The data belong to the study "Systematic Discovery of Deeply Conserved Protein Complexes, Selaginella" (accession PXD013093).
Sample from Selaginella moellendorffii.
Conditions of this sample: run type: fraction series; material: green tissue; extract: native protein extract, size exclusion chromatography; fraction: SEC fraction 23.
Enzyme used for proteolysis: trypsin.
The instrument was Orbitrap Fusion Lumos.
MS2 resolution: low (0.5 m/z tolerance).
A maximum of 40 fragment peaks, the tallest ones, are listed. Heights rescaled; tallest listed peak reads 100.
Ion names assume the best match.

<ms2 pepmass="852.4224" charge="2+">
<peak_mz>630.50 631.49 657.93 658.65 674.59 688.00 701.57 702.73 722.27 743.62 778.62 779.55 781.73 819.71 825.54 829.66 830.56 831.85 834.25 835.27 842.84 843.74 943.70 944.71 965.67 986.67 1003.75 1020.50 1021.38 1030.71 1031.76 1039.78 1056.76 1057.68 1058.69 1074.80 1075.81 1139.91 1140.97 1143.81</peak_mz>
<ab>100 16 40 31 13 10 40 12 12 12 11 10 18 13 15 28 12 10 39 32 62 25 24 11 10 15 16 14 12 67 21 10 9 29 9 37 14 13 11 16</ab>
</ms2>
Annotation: {"y6": 630.50, "y7 +A": 701.57, "y8 +Q": 829.66, "y9 +N": 943.70, "y10 +S": 1030.71, "y11 +L": 1143.81, "b6": 674.59, "b9 +SNQ": 1003.75, "b10 +A": 1074.80, "b7-H2O": 743.62, "b9-NH3": 986.67, "b10-H2O": 1056.76, "b10-NH3": 1057.68, "y6 isotope": 631.49, "y7 isotope": 702.73, "y8 isotope": 830.56, "y9 isotope": 944.71, "y10 isotope": 1031.76, "b10-NH3 isotope": 1058.69, "b10 isotope": 1075.81}
Peptide call: IADFNLSNQAPDTAAR (0.90)
Modified residues: none
Formula: C72H114N22O26
Precursor error: +1.6 ppm
Intensity explained: 56%
Backbone bonds with an ion: 6 of 15
Protein's organism: Selaginella moellendorffii
Residues whose order the peaks leave open: I1-N5, P11-R16